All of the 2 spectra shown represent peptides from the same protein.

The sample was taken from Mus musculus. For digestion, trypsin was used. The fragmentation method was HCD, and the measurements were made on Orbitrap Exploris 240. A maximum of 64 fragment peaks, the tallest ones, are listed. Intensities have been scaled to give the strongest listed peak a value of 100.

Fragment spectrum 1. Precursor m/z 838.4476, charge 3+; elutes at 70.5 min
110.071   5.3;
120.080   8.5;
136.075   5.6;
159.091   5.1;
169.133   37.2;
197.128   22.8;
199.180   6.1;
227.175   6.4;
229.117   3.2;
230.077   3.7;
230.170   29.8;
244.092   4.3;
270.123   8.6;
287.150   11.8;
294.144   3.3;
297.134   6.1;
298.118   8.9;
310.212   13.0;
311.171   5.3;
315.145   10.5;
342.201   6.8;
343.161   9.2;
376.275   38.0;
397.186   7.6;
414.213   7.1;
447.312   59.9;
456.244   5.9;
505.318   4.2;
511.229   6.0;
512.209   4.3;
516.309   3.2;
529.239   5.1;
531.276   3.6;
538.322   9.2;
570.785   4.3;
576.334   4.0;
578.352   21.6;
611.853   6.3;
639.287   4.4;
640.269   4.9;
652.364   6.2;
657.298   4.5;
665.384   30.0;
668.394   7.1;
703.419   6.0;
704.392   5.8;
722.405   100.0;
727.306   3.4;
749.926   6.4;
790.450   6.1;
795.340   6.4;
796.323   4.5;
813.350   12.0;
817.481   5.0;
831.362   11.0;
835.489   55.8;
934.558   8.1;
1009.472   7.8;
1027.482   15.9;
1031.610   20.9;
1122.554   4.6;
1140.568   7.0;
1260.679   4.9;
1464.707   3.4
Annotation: 376.275 -> y1, 447.312 -> y2, 578.352 -> y3, 665.384 -> y4, 722.405 -> y5, 835.489 -> y6, 934.558 -> y7, 1031.610 -> y8, 516.309 -> y8 2+, 1260.679 -> y10, 315.145 -> b2, 414.213 -> b3, 529.239 -> b4, 657.298 -> b5, 831.362 -> b7, 1027.482 -> b9, 1140.568 -> b10, 704.392 -> y5-H2O, 817.481 -> y6-H2O, 297.134 -> b2-H2O, 298.118 -> b2-NH3, 397.186 -> b3-NH3, 511.229 -> b4-H2O, 512.209 -> b4-NH3, 639.287 -> b5-H2O, 640.269 -> b5-NH3, 727.306 -> b6-NH3, 813.350 -> b7-H2O, 1009.472 -> b9-H2O, 1122.554 -> b10-H2O, 1464.707 -> b13-H2O, 287.150 -> a2, 169.133 -> internal-PV-CO, 197.128 -> internal-PV, 199.180 -> internal-LL-CO, 227.175 -> internal-LL, 229.117 -> internal-LD, 230.077 -> internal-DN, 244.092 -> internal-DQ, 310.212 -> internal-PVL, 311.171 -> internal-NPV, 342.201 -> internal-LLD, 343.161 -> internal-VDQ, 456.244 -> internal-LLDN, 538.322 -> internal-PVLLD, 652.364 -> internal-PVLLDN, 159.091 -> W immonium, 230.170 -> intact tag
Matches:
  QWVDQSSPVLLDNPVLGSMAK[TMT6plex] (0.99)

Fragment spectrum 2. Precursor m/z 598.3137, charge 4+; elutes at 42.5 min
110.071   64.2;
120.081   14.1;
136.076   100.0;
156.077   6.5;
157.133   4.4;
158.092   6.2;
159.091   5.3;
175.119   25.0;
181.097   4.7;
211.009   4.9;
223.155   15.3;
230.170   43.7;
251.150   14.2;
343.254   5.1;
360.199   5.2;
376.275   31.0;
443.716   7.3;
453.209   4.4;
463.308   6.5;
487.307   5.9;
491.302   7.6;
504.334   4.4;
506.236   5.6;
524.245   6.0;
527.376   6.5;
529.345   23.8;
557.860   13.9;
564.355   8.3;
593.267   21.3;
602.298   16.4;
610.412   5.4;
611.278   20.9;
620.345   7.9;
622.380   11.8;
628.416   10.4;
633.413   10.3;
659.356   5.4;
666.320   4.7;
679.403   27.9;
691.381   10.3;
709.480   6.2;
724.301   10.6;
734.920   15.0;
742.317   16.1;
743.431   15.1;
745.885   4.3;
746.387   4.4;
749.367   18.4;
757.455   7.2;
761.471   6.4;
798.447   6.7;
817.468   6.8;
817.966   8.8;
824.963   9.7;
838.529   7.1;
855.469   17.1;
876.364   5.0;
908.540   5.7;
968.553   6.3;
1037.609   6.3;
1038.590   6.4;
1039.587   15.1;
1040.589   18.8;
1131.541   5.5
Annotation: 175.119 -> y1, 529.345 -> y5, 628.416 -> y6, 757.455 -> y7, 557.860 -> y8 2+, 622.380 -> y9 2+, 679.403 -> y10 2+, 743.431 -> y11 2+, 824.963 -> y12 2+, 251.150 -> b2, 453.209 -> b4, 524.245 -> b5, 611.278 -> b6, 742.317 -> b7, 158.092 -> y1-NH3, 734.920 -> y11-NH3 2+, 506.236 -> b5-H2O, 593.267 -> b6-H2O, 724.301 -> b7-H2O, 223.155 -> a2, 487.307 -> internal-EK[TMT6plex], 110.071 -> H immonium, 136.076 -> Y immonium, 230.170 -> intact tag
Matches:
  HIDSASMYQNEK[TMT6plex]EVGLAIR (0.99)

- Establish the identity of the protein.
  Estradiol 17 beta-dehydrogenase 5 (Akr1c6, P70694).

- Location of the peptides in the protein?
  HIDSASMYQNEKEVGLAIR (48-66), QWVDQSSPVLLDNPVLGSMAK (226-246).

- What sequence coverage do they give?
  They cover 12% of the protein, 40 of its 323 residues.